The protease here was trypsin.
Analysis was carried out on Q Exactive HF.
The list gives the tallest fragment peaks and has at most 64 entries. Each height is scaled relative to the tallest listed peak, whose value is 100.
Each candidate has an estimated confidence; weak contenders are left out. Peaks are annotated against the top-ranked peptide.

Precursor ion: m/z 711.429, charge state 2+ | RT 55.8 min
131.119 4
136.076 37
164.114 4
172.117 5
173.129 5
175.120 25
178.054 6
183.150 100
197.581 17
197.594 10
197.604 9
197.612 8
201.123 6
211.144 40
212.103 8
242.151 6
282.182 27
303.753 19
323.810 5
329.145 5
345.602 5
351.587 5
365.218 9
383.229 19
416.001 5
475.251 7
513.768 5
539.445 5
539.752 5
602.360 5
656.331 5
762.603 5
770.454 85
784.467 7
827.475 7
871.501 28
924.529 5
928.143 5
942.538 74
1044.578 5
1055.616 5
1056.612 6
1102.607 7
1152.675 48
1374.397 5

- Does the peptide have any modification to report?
  No modifications to list.

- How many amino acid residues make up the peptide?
  It has 14 residues.

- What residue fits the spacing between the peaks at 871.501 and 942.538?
  Here the gap is 71.037, a match for alanine (A) with its residue mass of 71.037.

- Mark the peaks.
  175.120 = y1; 282.182 = internal PIA; 383.229 = internal PIAT; 602.360 = y5; 770.454 = y7; 871.501 = y8; 924.529 = y9-18; 942.538 = y9; 1055.616 = y10; 1056.612 = y10+i; 1152.675 = y11

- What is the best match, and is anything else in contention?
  {"VGIPIATPALTVNR": "99%"}